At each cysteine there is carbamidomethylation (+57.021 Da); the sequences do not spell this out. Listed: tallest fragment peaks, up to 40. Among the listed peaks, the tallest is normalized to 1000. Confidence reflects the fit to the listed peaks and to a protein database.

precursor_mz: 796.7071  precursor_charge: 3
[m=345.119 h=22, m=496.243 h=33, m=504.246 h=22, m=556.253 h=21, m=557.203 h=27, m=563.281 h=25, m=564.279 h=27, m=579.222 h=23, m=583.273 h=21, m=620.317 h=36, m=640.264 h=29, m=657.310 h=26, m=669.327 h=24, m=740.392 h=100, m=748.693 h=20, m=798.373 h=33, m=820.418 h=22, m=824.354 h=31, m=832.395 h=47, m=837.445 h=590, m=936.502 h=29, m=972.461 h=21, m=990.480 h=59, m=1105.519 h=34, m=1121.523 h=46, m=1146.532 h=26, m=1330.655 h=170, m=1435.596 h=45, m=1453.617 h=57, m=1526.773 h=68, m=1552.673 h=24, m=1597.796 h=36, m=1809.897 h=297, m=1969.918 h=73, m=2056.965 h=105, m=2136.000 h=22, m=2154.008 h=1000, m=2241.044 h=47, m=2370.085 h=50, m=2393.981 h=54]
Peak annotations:
y5: 620.32
y8: 990.48
y9: 1105.52
y11: 1330.66
y13: 1526.77
y14: 1597.80
y16: 1809.90
y17: 1969.92
y18: 2056.97
y19: 2154.01
y20: 2241.04
b5: 579.22
y11-17^2+: 657.31
y19-18: 2136.00
internal-PSC: 345.12
internal-PCIAN: 556.25
internal-PSCPD: 557.20
Likeliest peptide: FSPSCPDAPVPKDPCIANPYR (prob. 0.99)
Elemental formula: C105H158N28O32S2 | Calculated monoisotopic mass: 2387.1038 Da | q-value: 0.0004 | Protein: Mucin-2 (Muc5b, E9Q5I3) | Protein positions: 1063-1083 | Protein's organism: Mus musculus | Order taken from the database: P6-D7, P9-V10, P11-K12, P14-I16, A17-R21

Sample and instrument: The sample under study is from Mus musculus. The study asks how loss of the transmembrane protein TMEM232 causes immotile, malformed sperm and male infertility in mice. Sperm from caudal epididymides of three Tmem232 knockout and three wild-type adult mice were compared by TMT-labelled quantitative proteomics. Conditions of this sample: material: sperm from caudal epididymis; time: 8 weeks old; multiplexed genotypes: Tmem232 knockout and wild type. The proteins were cleaved with trypsin. Acquisition instrument: timsTOF Pro. Fragment m/z values are singly charged equivalents where a charge could be assigned, and as recorded otherwise.